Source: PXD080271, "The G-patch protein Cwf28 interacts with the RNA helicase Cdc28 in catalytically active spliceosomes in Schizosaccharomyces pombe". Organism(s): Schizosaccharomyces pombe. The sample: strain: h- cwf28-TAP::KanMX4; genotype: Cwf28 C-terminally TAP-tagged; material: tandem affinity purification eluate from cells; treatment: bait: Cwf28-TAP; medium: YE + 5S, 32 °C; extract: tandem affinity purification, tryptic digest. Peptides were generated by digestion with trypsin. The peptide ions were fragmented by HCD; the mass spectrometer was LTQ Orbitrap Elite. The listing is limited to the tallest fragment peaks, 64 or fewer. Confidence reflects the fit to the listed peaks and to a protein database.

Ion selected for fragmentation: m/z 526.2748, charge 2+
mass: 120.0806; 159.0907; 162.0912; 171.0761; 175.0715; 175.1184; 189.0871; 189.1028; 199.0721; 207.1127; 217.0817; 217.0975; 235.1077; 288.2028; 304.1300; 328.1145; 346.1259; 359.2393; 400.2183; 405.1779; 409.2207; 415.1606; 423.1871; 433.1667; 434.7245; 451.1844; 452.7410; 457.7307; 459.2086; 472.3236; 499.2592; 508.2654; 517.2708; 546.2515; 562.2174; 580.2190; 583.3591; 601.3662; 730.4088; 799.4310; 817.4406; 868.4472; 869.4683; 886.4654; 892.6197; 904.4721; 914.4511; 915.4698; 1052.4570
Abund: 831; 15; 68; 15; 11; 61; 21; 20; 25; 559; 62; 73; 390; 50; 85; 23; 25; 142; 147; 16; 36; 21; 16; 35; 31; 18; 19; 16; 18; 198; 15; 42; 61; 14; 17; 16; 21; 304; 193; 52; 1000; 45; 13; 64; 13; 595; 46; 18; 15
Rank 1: FSSEELALR
Reliability: 0.99
Competing matches: -
Calculated monoisotopic mass: 1050.5346 Da | Share of listed intensity explained: 92% | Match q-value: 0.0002 | Species: Schizosaccharomyces pombe | Residues the ladder does not order: none
Peak assignments: 120.0806: imm. F | 175.0715: SS internal | 175.1184: y1 | 189.0871: SE-CO internal | 199.0721: SE-H2O internal | 207.1127: a2 | 217.0817: SE internal | 217.0975: b2-H2O | 235.1077: b2 | 288.2028: y2 | 304.1300: b3-H2O | 328.1145: SEE-H2O internal | 346.1259: SEE internal | 359.2393: y3 | 400.2183: y7-H2O^2 | 409.2207: y7^2 | 423.1871: a4 | 433.1667: b4-H2O | 451.1844: b4 | 452.7410: y8^2 | 459.2086: SEEL internal | 472.3236: y4 | 517.2708: parent-H2O^2 | 562.2174: b5-H2O | 580.2190: b5 | 583.3591: y5-H2O | 601.3662: y5 | 730.4088: y6 | 799.4310: y7-H2O | 817.4406: y7 | 886.4654: y8-H2O | 904.4721: y8